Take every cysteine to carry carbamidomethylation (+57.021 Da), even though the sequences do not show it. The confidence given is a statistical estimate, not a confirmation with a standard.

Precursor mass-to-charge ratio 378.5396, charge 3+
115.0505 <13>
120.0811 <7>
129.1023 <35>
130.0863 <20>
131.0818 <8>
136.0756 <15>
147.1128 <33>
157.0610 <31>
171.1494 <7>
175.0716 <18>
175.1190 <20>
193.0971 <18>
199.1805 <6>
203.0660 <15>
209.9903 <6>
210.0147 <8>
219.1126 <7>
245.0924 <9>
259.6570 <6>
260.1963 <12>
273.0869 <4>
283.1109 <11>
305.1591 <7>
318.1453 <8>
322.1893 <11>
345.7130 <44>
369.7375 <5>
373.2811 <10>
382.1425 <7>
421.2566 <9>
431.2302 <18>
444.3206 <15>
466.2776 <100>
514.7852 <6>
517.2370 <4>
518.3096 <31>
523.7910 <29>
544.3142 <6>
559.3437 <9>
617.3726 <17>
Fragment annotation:
175.1190,y1 +R
322.1893,y2 +F
421.2566,y3 +V
518.3096,y4 +P
259.6570,y4++
617.3726,y5 +V
466.2776,y8++ +GTR
523.7910,y9++ +D
203.0660,b2 +SD
517.2370,b5 +GTR
305.1591,y2-NH3
514.7852,y9-H2O++
175.0716,a2
120.0811,F immonium
Assignment: SDGTRVPVFR
Posterior probability: 0.99
Not ruled out: n/a
Chemical formula: C49H80N16O15
Theoretical neutral mass: 1132.5989 Da
Precursor mass error: -1.7 ppm
Cleavages seen: 7 of 9
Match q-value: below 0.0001
Organism: Liquorilactobacillus hordei

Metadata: Experimental condition: organism: Liquorilactobacillus hordei; strain: TMW 1.1822; material: whole culture cells; treatment: none (single culture); time: 10 hour; medium: water kefir medium. Proteins were subjected to digestion with trypsin. Instrument: Q Exactive HF, HCD.